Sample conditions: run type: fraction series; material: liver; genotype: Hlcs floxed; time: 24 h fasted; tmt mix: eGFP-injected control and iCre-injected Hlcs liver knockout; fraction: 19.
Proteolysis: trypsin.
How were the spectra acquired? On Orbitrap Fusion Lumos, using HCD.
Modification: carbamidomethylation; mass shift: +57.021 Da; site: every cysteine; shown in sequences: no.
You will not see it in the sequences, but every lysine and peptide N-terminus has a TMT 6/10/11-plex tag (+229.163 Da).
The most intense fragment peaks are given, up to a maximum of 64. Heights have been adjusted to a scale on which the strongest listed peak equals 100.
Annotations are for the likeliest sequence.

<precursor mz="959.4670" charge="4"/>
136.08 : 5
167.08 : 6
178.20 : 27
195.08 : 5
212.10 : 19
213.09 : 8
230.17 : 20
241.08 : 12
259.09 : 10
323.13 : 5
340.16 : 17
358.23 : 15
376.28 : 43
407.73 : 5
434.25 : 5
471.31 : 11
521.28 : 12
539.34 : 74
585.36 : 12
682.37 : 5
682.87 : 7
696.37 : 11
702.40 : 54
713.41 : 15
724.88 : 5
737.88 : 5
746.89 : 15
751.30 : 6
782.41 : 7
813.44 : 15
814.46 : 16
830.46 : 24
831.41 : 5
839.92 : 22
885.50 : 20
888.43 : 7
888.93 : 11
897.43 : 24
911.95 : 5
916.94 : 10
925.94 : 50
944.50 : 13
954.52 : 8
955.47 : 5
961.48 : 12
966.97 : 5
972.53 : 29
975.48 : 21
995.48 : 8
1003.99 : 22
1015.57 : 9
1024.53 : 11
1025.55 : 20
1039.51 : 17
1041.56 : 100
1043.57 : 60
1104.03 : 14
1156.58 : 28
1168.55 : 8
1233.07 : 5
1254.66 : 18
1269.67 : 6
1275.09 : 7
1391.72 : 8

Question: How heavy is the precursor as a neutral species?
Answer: In daltons, 3833.839, from (m/z − 1.00728) × 4.

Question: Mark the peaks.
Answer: y1 +K (376.28) | y2 +Y (539.34) | y3 +Y (702.40) | y4 +Q (830.46) | y5 +N (944.50) | y6 +P (1041.56) | y6(2+) (521.28) | y7 +D (1156.58) | y8 +L (1269.67) | b1 +Q (358.23) | b2 +L (471.31) | b3 +N (585.36) | b4 +Q (713.41) | b5 +T (814.46) | b6 +A (885.50) | b7 +S (972.53) | b8 +A (1043.57) | b10 +PN (1254.66) | b11 +H (1391.72) | b11(2+) (696.37) | b12(2+) +T (746.89) | b13(2+) +A (782.41) | b14(2+) +D (839.92) | b15(2+) +N[+0.9840] (897.43) | b16(2+) +G (925.94) | b17(2+) +V (975.48) | b18(2+) +G (1003.99) | b19(2+) +A (1039.51) | b20(2+) +E (1104.03) | b21(2+) +E (1168.55) | b22(2+) +E (1233.07) | y4-NH3 (813.44) | y6-NH3 (1024.53) | b7-H2O (954.52) | b8-H2O (1025.55) | b12-H2O(2+) (737.88) | b14-NH3(2+) (831.41) | b15-H2O(2+) (888.43) | b15-NH3(2+) (888.93) | b16-H2O(2+) (916.94) | b17-NH3(2+) (966.97) | b18-NH3(2+) (995.48) | b23-NH3(2+) (1275.09) | a8 (1015.57) | int(PN) (212.10) | int(DP) (213.09) | int(EE-H2O) (241.08) | int(EE) (259.09) | int(PNQ) (340.16) | imm(Y) (136.08) | whole tag (230.17)

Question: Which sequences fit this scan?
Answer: QLNQTASAPNHTADN[+0.9840]GVGAEEETLDPNQYYK
How sure: 98%

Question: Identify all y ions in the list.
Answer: y1, y2, y3, y4, y5, y6, y7 and y8.